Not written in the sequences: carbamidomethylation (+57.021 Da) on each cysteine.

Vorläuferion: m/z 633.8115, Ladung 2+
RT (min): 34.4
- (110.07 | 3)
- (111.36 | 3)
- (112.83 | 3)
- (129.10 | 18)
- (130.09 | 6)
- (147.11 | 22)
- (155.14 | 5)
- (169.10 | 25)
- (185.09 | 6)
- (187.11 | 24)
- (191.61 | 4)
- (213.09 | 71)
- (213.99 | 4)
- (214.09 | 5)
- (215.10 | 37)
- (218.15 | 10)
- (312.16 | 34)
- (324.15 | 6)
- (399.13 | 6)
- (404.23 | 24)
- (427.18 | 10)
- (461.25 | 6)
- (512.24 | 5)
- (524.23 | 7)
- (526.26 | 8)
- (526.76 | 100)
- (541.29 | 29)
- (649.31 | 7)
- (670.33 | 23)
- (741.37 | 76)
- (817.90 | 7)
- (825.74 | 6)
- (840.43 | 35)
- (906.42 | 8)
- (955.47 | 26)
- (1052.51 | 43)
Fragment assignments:
| m/z | ion |
|---|---|
| 147.11 | y1 +K |
| 218.15 | y2 +A |
| 404.23 | y3 +W |
| 541.29 | y4 +H |
| 670.33 | y5 +Q(deam) |
| 741.37 | y6 +A |
| 840.43 | y7 +V |
| 955.47 | y8 +D |
| 1052.51 | y9 +P |
| 526.76 | y9 2+ |
| 215.10 | b2 +VD |
| 312.16 | b3 +P |
| 427.18 | b4 +D |
| 526.26 | b5 +V |
| 129.10 | y1-H2O |
| 130.09 | y1-NH3 |
| 187.11 | a2 |
| 185.09 | int DP-CO |
| 213.09 | int DP |
| 324.15 | int HW |
| 512.24 | int PDVAQ(deam) |
| 524.23 | int AQ(deam)HW |
| 110.07 | H immonium |
Leading candidate: VDPDVAQ(deam)HWAK (0.99)
Theoretical neutral mass: 1265.6041 Da
Mass error: +3.5 ppm
Matched intensity: 88%
Source protein: NF-kappa-B inhibitor-interacting Ras-like protein 2 (NKIRAS2, Q9NYR9)
Position in protein: 130-140
Species: Homo sapiens
Precursor neutral mass: 1265.608 Da
Order not fixed by the main ion series: V1-D2

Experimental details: The sample was sourced from Homo sapiens. enzyme=trypsin. For these spectra the fragmentation method was HCD.